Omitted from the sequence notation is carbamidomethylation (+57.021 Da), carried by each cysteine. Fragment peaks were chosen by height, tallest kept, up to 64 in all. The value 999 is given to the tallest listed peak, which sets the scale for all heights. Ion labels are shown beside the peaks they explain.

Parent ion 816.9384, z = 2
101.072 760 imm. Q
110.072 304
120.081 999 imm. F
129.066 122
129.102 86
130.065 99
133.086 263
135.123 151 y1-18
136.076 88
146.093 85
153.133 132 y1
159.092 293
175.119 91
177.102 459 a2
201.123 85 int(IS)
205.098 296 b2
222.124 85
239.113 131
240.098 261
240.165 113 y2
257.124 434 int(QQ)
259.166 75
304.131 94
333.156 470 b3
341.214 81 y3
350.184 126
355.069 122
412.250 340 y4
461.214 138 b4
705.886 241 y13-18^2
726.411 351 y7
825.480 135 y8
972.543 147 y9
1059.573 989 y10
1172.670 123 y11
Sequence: GFQQISFVNSIATSK(+6)
Reliability: confident, 99%
Modified residues: a heavy SILAC label on K15 | Calculated monoisotopic mass: 1631.8615 Da | Precursor error: +0.5 ppm | Protein: DNA topoisomerase 2-alpha (Top2a, Q01320) | Position in protein: 306-320 | Taxon: Mus musculus | Precursor neutral mass: 1631.862 Da | Residues whose order the peaks leave open: G1-F2, N9-I11

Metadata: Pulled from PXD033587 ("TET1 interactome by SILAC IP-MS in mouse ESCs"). The analysed material came from Mus musculus. Sample details: material: embryonic stem cells; silac mix: Tet1 FLAG IP (light) vs empty vector IP (heavy). Enzymatic digestion was performed using trypsin. The fragmentation method was HCD, and the measurements were made on LTQ Orbitrap Velos.